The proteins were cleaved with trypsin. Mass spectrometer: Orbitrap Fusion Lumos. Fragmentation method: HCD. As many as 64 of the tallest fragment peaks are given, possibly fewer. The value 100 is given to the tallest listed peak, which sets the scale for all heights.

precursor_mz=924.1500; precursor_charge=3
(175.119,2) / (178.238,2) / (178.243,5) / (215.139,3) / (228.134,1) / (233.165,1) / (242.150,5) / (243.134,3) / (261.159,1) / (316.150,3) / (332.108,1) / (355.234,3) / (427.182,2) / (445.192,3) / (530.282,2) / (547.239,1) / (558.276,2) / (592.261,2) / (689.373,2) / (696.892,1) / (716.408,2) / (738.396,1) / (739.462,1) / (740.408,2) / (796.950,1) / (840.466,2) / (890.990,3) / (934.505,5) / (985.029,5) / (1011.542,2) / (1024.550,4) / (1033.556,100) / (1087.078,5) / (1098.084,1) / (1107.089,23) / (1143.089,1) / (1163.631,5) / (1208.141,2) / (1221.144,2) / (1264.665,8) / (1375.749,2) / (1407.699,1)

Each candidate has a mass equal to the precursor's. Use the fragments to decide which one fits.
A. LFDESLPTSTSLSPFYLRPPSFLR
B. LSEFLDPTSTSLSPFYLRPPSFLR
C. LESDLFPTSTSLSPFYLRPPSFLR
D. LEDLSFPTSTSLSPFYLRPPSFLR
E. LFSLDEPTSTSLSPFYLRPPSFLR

Choice C, LESDLFPTSTSLSPFYLRPPSFLR.

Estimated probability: 99%
Marked peaks: y(1) (175.119), a(2) (215.139), internal LF-CO (233.165), b(2) (243.134), internal LF (261.159), internal SDL (316.150), internal ESD (332.108), b(4)-H2O (427.182), b(4) (445.192), a(5) (530.282), b(5) (558.276), y(11)^2+ (696.892), y(6) (716.408), y(12)^2+ (740.408), y(13)^2+ (796.950), y(14)^2+ (840.466), y(15)^2+ (890.990), y(16)^2+ (934.505), y(17)^2+ (985.029), y(18)-H2O^2+ (1024.550), y(18)^2+ (1033.556), y(19)-H2O^2+ (1098.084), y(19)^2+ (1107.089), y(20)^2+ (1163.631), y(21)^2+ (1221.144), y(22)^2+ (1264.665), y(11)-NH3 (1375.749)